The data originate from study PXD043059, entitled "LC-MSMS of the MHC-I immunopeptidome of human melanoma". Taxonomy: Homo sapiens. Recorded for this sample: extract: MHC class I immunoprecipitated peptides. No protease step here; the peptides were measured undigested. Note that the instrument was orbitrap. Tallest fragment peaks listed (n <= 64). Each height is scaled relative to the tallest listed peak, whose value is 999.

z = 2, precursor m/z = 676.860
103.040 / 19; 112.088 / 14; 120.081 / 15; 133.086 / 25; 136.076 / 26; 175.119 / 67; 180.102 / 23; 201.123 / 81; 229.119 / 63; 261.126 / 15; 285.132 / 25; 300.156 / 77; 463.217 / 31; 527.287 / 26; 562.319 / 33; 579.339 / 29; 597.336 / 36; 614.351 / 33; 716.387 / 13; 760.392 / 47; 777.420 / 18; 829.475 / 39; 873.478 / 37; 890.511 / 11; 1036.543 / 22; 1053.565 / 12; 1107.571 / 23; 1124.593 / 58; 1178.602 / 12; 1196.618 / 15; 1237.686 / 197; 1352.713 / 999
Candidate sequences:
  DIAYIYPWRR (secure)
Mods: none
Matched intensity: 87%
Protein: Polycomb group RING finger protein 2 (PCGF2, P35227)
Species: Homo sapiens
Observed mass: 1351.705 Da
Stretches of unproven order: P7-R9
Peak assignments: y1 175.119, y4 614.351, y5 777.420, y7 1053.565, y7(2+) 527.287, y8 1124.593, y9 1237.686, b2 229.119, b3 300.156, b4 463.217, b9 1178.602, y5-NH3 760.392, y6-NH3 873.478, y7-NH3 1036.543, y8-NH3 1107.571, a2 201.123, precursor 1352.713, internal-YP 261.126, R-NH3 immonium 112.088, Y immonium 136.076